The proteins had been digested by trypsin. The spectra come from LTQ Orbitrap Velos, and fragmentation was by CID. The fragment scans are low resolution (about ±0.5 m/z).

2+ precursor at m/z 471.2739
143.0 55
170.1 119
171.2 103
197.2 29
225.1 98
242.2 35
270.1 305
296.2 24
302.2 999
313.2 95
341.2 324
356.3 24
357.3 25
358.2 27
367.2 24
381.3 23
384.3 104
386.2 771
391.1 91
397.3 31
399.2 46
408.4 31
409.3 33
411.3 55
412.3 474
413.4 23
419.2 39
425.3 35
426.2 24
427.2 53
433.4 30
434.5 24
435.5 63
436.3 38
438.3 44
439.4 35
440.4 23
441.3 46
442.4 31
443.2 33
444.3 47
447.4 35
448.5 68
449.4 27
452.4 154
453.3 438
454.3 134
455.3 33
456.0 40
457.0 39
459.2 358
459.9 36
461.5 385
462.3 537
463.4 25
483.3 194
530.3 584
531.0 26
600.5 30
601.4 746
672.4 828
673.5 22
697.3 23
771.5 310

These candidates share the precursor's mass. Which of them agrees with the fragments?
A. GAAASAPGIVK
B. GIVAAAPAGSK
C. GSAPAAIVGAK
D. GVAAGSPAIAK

B, which is GIVAAAPAGSK. b and y ions matched to peaks: 2 for A, 12 for B, 5 for C and 4 for D.

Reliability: very strong, 99%
Explained peaks: 672.4 is y8; 386.2 is y9(2+); 601.4 is y7; 530.3 is y6; 462.3 is precursor-H2O(2+); 412.3 is b5; 459.2 is y5; 341.2 is b4; 771.5 is y9; 270.1 is b3; 483.3 is b6; 384.3 is a5; 171.2 is b2; 313.2 is a4; 143.0 is a2; 441.3 is y5-H2O; 242.2 is a3; 413.4 is b5 M+1; 673.5 is y8 M+1